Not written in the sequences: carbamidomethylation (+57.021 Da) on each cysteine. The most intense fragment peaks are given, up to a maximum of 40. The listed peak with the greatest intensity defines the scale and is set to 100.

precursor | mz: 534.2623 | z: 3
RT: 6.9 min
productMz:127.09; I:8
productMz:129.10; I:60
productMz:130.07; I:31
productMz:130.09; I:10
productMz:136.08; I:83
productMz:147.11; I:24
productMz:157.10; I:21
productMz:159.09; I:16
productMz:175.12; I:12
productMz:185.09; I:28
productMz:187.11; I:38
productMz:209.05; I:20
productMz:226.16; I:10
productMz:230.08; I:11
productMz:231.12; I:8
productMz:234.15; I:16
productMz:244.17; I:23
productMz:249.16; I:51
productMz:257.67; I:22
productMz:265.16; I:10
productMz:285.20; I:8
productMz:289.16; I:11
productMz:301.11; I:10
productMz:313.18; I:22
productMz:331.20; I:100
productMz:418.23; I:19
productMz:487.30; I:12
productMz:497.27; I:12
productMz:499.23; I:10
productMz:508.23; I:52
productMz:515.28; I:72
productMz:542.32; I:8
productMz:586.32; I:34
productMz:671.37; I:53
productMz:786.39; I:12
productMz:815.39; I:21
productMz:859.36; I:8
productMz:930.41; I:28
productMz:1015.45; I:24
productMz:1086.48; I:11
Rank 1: RKWAEDGGDAPSPSK (prob. 99%)
Mods: none | Error: +0.6 ppm | Bonds covered: 10 of 14 | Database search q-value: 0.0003 | Protein match: Prolyl hydroxylase EGLN2 (EGLN2, Q96KS0) | Residues: 119-133 | Observed mass: 1599.765 Da | Residues whose order the peaks leave open: R1-K2, W3-A4, G7-D9
Fragment ions: y1 (147.11); y2 (234.15); y3 (331.20); y4 (418.23); y5 (515.28); y6 (586.32); y9 (815.39); y10 (930.41); b2 (285.20); b4 (542.32); b5 (671.37); b6 (786.39); b9 (1015.45); b9^2 (508.23); b10 (1086.48); y1-H2O (129.10); y1-NH3 (130.09); y3-H2O (313.18); y3-H2O^2 (157.10); y5-H2O (497.27); b9-H2O^2 (499.23); int(PS) (185.09); int(DGG) (230.08); int(GGDA) (301.11); Imm-W (159.09)

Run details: Sample from Homo sapiens. Conditions of this sample: material: cell lysate GST pull-down; extract: GST affinity purification, tryptic peptides. Digest: trypsin. Instrument and fragmentation method: Q Exactive, HCD.